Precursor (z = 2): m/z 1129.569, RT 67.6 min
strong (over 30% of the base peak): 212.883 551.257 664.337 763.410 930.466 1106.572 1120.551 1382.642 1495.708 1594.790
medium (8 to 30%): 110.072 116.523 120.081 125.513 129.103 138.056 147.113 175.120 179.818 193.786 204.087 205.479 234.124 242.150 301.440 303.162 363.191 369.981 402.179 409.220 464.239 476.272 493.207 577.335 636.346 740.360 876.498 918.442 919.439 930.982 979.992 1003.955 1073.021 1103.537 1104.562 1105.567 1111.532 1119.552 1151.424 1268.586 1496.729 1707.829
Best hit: LGEHNIVINEGTEQFITSEK
Assignment confidence: 99%
Alternatives: none
PTMs: none
Calculated mass: 2257.1226 Da
Explained intensity: 41%
Backbone bonds with an ion: 10 of 19
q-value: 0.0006
Observed mass: 2257.123 Da
Order taken from the database: G2-E3, H4-N5, E10-I16, S18-E19
Explained peaks: 147.113: y1; 363.191: y3; 464.239: y4; 1268.586: y11; 1382.642: y12; 1495.708: y13; 1594.790: y14; 979.992: y17++; 1073.021: y19++; 551.257: b5; 664.337: b6; 763.410: b7; 876.498: b8; 129.103: y1-H2O; 636.346: a6; 1120.551: p-H2O++; 110.072: Imm-H; 120.081: Imm-F

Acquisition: Sampled organism(s): Danio rerio. For digestion, trypsin was used. Precursors were fragmented using HCD; instrument: Q Exactive HF.